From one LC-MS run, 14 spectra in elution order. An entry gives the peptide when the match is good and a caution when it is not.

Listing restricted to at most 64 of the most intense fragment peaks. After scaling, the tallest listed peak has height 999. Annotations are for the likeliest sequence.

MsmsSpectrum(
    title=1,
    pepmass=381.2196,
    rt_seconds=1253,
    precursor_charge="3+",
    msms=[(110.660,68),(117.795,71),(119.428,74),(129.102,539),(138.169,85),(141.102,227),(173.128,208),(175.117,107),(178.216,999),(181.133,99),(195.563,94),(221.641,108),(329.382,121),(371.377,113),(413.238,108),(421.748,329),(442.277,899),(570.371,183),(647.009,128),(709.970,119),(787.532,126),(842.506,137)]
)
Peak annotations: {"175.117": "y1", "221.641": "y4^2", "413.238": "y8-NH3^2", "421.748": "y8^2", "442.277": "y4", "570.371": "y5"}
Suggested sequence: GK[+114.0429]SGQKPGLR
Posterior probability: 90%
Mods: a diglycine remnant of ubiquitin on K2 | Formula: C47H84N18O15 | Backbone bonds with an ion: 4 of 9 | Neutral mass: 1140.637 Da

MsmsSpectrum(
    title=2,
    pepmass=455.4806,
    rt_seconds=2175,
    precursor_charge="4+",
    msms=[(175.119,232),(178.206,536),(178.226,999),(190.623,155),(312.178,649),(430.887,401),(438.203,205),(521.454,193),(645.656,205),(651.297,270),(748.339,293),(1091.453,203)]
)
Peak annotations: {"175.119": "y1", "312.178": "y2", "438.203": "y7^2", "651.297": "y5"}
Suggested sequence: LPK[+114.0429]GTVSFHSHSDHR
Posterior probability: 90%
Mods: a diglycine remnant of ubiquitin on K3 | Formula: C78H119N27O24 | Backbone bonds with an ion: 4 of 14 | Neutral mass: 1817.893 Da

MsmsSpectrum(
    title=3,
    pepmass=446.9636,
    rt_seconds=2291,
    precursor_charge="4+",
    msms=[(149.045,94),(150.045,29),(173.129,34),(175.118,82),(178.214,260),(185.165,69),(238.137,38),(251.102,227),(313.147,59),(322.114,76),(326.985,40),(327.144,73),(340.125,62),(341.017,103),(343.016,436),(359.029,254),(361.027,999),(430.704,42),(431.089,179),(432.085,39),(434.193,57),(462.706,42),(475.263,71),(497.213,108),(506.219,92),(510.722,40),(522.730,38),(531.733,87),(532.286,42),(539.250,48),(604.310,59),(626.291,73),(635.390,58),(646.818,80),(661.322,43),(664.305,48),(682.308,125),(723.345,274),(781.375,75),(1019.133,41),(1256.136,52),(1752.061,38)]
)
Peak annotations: {"175.118": "y1", "327.144": "b5^2", "434.193": "b7^2", "462.706": "b8^2", "497.213": "b9-H2O^2", "506.219": "b9^2", "532.286": "y3", "661.322": "y4"}
Suggested sequence: HSQYHVDGSLEK[+114.0429]DR
Posterior probability: 90%
Mods: a diglycine remnant of ubiquitin on K12 | Formula: C74H113N25O27 | Backbone bonds with an ion: 7 of 13 | Neutral mass: 1783.825 Da

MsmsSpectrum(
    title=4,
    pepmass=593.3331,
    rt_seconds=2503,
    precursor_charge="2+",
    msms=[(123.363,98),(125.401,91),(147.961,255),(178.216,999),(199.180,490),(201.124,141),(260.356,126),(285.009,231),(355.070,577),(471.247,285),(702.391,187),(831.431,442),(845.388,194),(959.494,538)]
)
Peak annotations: {"199.180": "a2", "471.247": "y7-H2O^2", "702.391": "y5", "831.431": "y6", "959.494": "y7"}
Suggested sequence: LIQEGK[+114.0429]LDR
Posterior probability: 90%
Mods: a diglycine remnant of ubiquitin on K6 | Formula: C50H88N16O17 | Backbone bonds with an ion: 3 of 8 | Neutral mass: 1184.652 Da

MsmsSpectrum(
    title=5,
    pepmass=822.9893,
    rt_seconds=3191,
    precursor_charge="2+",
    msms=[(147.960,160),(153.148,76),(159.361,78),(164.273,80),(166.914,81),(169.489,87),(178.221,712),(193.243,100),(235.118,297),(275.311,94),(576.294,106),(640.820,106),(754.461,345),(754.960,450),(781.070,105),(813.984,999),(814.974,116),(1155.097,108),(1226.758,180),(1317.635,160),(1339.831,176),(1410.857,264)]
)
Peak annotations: {"235.118": "b2", "754.461": "y13^2", "754.960": "y13^2 iso1", "813.984": "precursor-H2O^2", "1226.758": "y10", "1339.831": "y11", "1410.857": "y12"}
Suggested sequence: HPALFK[+114.0429]AIGVKPPR
Posterior probability: 55%
Competing matches: HPALFKAIGVK[+114.0429]PPR [35%]
The doubt is over which residue is modified.
Neutral mass: 1643.964 Da

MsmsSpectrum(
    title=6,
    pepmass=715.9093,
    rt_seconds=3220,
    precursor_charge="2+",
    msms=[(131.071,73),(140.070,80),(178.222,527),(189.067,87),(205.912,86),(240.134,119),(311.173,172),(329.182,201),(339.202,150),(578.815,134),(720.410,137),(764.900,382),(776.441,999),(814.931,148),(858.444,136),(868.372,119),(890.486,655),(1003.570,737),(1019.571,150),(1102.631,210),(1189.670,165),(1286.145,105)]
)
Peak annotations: {"311.173": "b4-H2O", "329.182": "b4", "776.441": "y5", "890.486": "y6", "1003.570": "y7", "1102.631": "y8", "1189.670": "y9"}
Suggested sequence: VAASVLNPYVK[+114.0429]R
Posterior probability: 90%
Mods: a diglycine remnant of ubiquitin on K11 | Formula: C64H107N19O18 | Backbone bonds with an ion: 5 of 11 | Neutral mass: 1429.804 Da

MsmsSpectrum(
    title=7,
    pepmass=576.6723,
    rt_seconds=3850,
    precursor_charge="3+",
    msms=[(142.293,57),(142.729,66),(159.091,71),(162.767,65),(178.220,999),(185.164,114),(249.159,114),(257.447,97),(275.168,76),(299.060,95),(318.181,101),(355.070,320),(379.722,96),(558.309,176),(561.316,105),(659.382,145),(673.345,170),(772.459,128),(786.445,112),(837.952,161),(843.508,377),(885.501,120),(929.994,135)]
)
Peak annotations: {"659.382": "y4", "673.345": "b6", "772.459": "y5", "786.445": "b7", "843.508": "y6", "885.501": "b8"}
Suggested sequence: SKLTENLVALK[+114.0429]EIR
Posterior probability: 90%
Mods: a diglycine remnant of ubiquitin on K11 | Formula: C75H134N22O24 | Backbone bonds with an ion: 5 of 13 | Neutral mass: 1726.995 Da

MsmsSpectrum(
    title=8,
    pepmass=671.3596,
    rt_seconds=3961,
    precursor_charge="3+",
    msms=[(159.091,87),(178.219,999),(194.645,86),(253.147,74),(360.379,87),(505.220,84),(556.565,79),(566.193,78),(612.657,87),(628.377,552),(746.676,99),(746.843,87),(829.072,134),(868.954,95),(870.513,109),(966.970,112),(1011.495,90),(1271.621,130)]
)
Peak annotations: {"159.091": "imm. W", "628.377": "y5", "870.513": "y7", "1271.621": "b11"}
Suggested sequence: KAEPMQWASLELPAAK[+114.0429]K
Posterior probability: 50%
Competing matches: KAEPMQWASLELPAAKK[+114.0429] [10%]; another sequence or form [40%]
The doubt is over which residue is modified.
Neutral mass: 2011.057 Da

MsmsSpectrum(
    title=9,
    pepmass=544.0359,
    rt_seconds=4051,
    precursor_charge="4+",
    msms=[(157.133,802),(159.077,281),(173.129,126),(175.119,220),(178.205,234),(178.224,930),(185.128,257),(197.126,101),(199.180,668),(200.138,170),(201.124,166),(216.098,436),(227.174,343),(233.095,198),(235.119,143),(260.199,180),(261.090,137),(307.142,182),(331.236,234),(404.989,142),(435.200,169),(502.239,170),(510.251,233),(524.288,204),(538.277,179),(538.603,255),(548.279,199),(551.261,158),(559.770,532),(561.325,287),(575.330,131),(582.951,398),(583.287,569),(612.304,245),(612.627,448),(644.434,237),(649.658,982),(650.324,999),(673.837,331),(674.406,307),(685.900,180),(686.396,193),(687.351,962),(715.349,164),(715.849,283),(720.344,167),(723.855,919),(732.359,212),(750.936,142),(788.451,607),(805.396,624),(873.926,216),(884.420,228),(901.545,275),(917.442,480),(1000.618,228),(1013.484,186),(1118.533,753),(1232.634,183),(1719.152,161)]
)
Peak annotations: {"175.119": "y1", "199.180": "a2", "227.174": "b2", "435.200": "y3", "524.288": "y7^2", "548.279": "y4", "582.951": "y12^3", "583.287": "y12^3 iso1", "649.658": "y14^3", "687.351": "y15^3", "805.396": "y11^2", "873.926": "y12^2", "917.442": "y13^2"}
Suggested sequence: ILLSHFNWDKEK[+114.0429]LMER
Posterior probability: 55%
Competing matches: ILLSHFNWDK[+114.0429]EKLMER [40%]
The doubt is over which residue is modified.
Neutral mass: 2172.114 Da

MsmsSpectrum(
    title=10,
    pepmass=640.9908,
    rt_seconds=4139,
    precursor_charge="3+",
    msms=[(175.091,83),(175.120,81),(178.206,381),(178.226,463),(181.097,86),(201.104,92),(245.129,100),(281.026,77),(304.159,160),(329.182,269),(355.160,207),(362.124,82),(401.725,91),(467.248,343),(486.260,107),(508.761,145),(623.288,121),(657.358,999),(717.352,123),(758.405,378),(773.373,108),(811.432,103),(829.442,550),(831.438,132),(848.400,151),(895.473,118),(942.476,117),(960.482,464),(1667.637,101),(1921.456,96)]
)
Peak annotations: {"201.104": "a2", "245.129": "int PF", "329.182": "y6^2", "355.160": "int PEQ", "657.358": "y6", "717.352": "int PFTEK[+114.0429]", "758.405": "y7", "811.432": "y8-H2O", "829.442": "y8", "848.400": "b6", "942.476": "y9-H2O", "960.482": "y9"}
Suggested sequence: MPFTEK[+114.0429]IMATPEQVGK
Posterior probability: 90%
Mods: a diglycine remnant of ubiquitin on K6 | Formula: C84H137N21O26S2 | Backbone bonds with an ion: 5 of 15 | Neutral mass: 1919.951 Da

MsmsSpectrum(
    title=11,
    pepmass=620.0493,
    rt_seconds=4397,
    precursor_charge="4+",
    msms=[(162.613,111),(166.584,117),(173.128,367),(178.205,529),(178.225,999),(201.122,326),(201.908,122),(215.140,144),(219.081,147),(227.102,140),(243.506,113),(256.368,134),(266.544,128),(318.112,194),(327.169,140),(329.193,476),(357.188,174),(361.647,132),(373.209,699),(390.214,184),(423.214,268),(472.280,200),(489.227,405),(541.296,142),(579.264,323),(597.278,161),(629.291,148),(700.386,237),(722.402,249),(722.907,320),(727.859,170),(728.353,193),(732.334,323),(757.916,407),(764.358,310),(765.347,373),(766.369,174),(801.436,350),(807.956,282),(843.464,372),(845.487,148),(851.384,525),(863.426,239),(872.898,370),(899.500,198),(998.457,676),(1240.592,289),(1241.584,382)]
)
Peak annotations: {"329.193": "a3", "357.188": "b3", "373.209": "y3", "472.280": "y4", "579.264": "b10^2", "700.386": "y6", "765.347": "b14^2", "801.436": "y7"}
Suggested sequence: GGK[+114.0429]FHMVDGNVSGEFTDLVPEK
Posterior probability: 90%
Mods: a diglycine remnant of ubiquitin on K3 | Formula: C108H165N29O36S | Backbone bonds with an ion: 7 of 21 | Neutral mass: 2476.168 Da

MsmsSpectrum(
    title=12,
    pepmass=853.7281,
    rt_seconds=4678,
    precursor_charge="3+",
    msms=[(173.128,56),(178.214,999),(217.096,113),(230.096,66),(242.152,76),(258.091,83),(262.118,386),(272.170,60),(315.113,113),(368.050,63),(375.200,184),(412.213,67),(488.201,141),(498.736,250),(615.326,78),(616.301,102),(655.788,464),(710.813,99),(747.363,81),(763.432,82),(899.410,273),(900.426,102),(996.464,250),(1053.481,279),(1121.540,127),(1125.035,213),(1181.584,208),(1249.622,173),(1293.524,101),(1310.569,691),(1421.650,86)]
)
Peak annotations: {"230.096": "int PC[+57.0215]-CO", "242.152": "int LQ", "258.091": "int PC[+57.0215]", "262.118": "b2", "315.113": "int PC[+57.0215]G", "375.200": "b3", "488.201": "y4", "498.736": "y9^2", "615.326": "int K[+114.0429]MLQ", "616.301": "y5", "655.788": "y12^2", "710.813": "y13-H2O^2", "899.410": "y8", "996.464": "y9", "1053.481": "y10", "1121.540": "b8", "1249.622": "b9", "1293.524": "y12-NH3", "1310.569": "y12"}
Suggested sequence: FNLMEK[+114.0429]MLQPC[+57.0215]GPPADKPEEN
Posterior probability: 90%
Mods: a diglycine remnant of ubiquitin on K6 and carbamidomethylation on C11 | Formula: C109H171N29O36S3 | Backbone bonds with an ion: 9 of 20 | Neutral mass: 2558.162 Da

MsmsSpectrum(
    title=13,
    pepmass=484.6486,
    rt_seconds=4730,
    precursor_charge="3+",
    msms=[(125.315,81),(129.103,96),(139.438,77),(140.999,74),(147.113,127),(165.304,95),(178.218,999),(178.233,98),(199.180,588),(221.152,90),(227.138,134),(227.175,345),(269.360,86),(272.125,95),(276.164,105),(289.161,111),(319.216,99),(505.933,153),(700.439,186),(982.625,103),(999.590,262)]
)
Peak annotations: {"129.103": "y1-H2O", "147.113": "y1", "199.180": "a2", "227.175": "b2", "700.439": "y6", "999.590": "y8"}
Suggested sequence: ILILGK[+114.0429]LNNLVK
Posterior probability: 90%
Mods: a diglycine remnant of ubiquitin on K6 | Formula: C67H122N18O17 | Backbone bonds with an ion: 4 of 11 | Neutral mass: 1450.924 Da

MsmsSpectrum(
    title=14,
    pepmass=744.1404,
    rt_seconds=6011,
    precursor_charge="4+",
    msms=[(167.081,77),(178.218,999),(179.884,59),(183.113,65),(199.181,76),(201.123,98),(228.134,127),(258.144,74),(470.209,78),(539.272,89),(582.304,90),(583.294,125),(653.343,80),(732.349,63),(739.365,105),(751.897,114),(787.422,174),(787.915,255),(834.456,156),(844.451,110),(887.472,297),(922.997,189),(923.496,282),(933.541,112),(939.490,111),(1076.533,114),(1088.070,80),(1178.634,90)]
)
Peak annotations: {"258.144": "y2-NH3", "470.209": "b4-NH3", "582.304": "b5-H2O", "583.294": "b5-NH3", "653.343": "b6-H2O", "739.365": "y6", "751.897": "y13^2", "787.422": "y14^2", "887.472": "y16^2", "922.997": "y17^2", "923.496": "y17^2 iso1", "939.490": "y8", "1076.533": "y9", "1178.634": "y21-H2O^2"}
Suggested sequence: QMINLAESK[+114.0429]ASLAAILEHSLFSTEQK
Posterior probability: 90%
Mods: a diglycine remnant of ubiquitin on K9 | Formula: C129H213N35O43S | Backbone bonds with an ion: 7 of 25 | Neutral mass: 2972.532 Da

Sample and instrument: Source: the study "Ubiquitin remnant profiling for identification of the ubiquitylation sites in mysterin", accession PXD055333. Sampled organism(s): Homo sapiens. Enzyme used for proteolysis: trypsin. The fragmentation method was HCD, and the measurements were made on Orbitrap Fusion Lumos.